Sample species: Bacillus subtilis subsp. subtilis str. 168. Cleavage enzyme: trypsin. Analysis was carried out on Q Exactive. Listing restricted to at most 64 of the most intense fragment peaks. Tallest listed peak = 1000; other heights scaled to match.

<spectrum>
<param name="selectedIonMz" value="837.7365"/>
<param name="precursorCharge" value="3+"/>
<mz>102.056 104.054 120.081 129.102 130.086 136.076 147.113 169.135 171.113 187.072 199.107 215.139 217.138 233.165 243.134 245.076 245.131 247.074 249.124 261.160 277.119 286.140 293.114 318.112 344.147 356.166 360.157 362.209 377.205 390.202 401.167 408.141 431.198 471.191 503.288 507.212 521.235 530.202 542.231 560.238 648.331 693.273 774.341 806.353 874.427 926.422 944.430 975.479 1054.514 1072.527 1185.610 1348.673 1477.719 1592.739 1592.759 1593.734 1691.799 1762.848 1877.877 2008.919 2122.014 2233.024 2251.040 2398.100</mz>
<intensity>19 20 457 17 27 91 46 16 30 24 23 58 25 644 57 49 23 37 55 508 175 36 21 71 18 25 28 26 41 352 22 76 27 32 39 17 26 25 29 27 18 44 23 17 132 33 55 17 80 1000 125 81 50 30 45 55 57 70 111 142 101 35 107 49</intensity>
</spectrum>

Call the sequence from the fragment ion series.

In neutral form, the 3+ precursor at m/z 837.7365 has a mass of 2510.188 Da.

Stepping through the y ions from the C-terminus, beginning from water plus a proton (19.018):
y1 147.113: +128.095 = K
y3 377.205: +230.092 = tentatively E + T, or M + V, order unknown
y5 648.331: +271.126 = tentatively D + R, order unknown
y7 874.427: +226.096 = tentatively E + P, order unknown
y8 975.479: +101.052 = T
y9 1072.527: +97.048 = P
y10 1185.610: +113.083 = L/I
y11 1348.673: +163.063 = Y
y12 1477.719: +129.046 = E
y13 1592.739: +115.020 = D
y14 1691.799: +99.060 = V
y15 1762.848: +71.049 = A
y16 1877.877: +115.029 = D
y17 2008.919: +131.042 = M
y18 2122.014: +113.095 = L/I
y19 2251.040: +129.026 = E
y20 2398.100: +147.060 = F
Step from the final y ion to the whole peptide (MH+): 113.09 = L/I

The b ladder begins at 1.007 (a proton) and is read from the N-terminus:
b2 261.160: +260.153 = tentatively F + L/I, order unknown
b3 390.202: +129.042 = E
b4 503.288: +113.086 = L/I

These singly charged ions give only part of the sequence: LFELMDAVDEYLPT[226.096][271.126][230.092]K. L stands for leucine or isoleucine, which have the same mass.

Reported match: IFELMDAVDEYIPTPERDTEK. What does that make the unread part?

PE accounts for the 226.096 gap (calc. 226.095).
RD accounts for the 271.126 gap (calc. 271.128).
TE accounts for the 230.092 gap (calc. 230.090).
Total: 2510.189 Da calculated, 2510.188 Da from the precursor.

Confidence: almost certain, 99%
Annotation: y1 (147.113), y3 (377.205), y5 (648.331), y7 (874.427), y8 (975.479), y9 (1072.527), y10 (1185.610), y11 (1348.673), y12 (1477.719), y13 (1592.739), y14 (1691.799), y15 (1762.848), y16 (1877.877), y17 (2008.919), y18 (2122.014), y19 (2251.040), y20 (2398.100), b2 (261.160), b3 (390.202), b4 (503.288), y1-H2O (129.102), y1-NH3 (130.086), y9-H2O (1054.514), y19-H2O (2233.024), a2 (233.165), a3 (362.209), AV internal (171.113), DA internal (187.072), PT internal (199.107), EL-CO internal (215.139), LM-CO internal (217.138), EL internal (243.134), DE internal (245.076), LM internal (245.131), MD internal (247.074), FE-CO internal (249.124), FE internal (277.119), DAV internal (286.140), EY internal (293.114), MDA internal (318.112), VDE internal (344.147), LMD internal (360.157), DAVD internal (401.167), DEY internal (408.141), LMDA internal (431.198), VDEY internal (507.212), imm. E (102.056), imm. M (104.054), imm. F (120.081), imm. Y (136.076), y13 13C (1593.734)